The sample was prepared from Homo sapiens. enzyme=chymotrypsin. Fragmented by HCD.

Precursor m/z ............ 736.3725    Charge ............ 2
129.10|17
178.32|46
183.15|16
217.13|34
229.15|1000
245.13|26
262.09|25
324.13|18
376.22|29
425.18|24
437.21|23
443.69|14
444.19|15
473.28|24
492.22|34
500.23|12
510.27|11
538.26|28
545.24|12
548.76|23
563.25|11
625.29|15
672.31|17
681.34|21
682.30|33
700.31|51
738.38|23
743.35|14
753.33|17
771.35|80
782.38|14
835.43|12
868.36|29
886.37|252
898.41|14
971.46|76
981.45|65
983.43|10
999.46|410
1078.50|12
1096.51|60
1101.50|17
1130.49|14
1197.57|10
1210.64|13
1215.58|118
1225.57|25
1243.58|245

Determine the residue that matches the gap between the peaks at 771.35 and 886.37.
The step is 115.02; aspartate (D) has residue mass 115.03 and matches it.

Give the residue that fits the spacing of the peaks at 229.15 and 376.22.
The residue mass of phenylalanine (F) is 147.07, which matches the gap of 147.07.

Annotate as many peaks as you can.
{"y2 +PL": 229.15, "y3 +F": 376.22, "y4 +P": 473.28, "y11": 1210.64, "b2 +TC(cam)": 262.09, "b5 +TVT": 563.25, "b6 +H": 700.31, "b7 +A": 771.35, "b8 +D": 886.37, "b8(2+)": 443.69, "b9 +L": 999.46, "b9(2+)": 500.23, "b10 +P": 1096.51, "b10(2+)": 548.76, "b11 +F": 1243.58, "b4-H2O": 444.19, "b5-H2O": 545.24, "b6-H2O": 682.30, "b7-H2O": 753.33, "b8-H2O": 868.36, "b9-H2O": 981.45, "b10-H2O": 1078.50, "b11-H2O": 1225.57, "a6": 672.31, "a7": 743.35, "a9": 971.46, "a11": 1215.58, "internal PF-CO": 217.13, "internal PF": 245.13, "internal HAD": 324.13, "internal THAD": 425.18, "internal HADL": 437.21}

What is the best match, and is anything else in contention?
TC(cam)TVTHADLPFPL - 90%

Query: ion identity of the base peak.
m/z 229.15 is due to y2, that is, the last 2 residues (PL), charge 1+.

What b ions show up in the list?
b2, b5, b6, b7, b8, b9, b10 and b11.

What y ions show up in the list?
y2, y3, y4 and y11.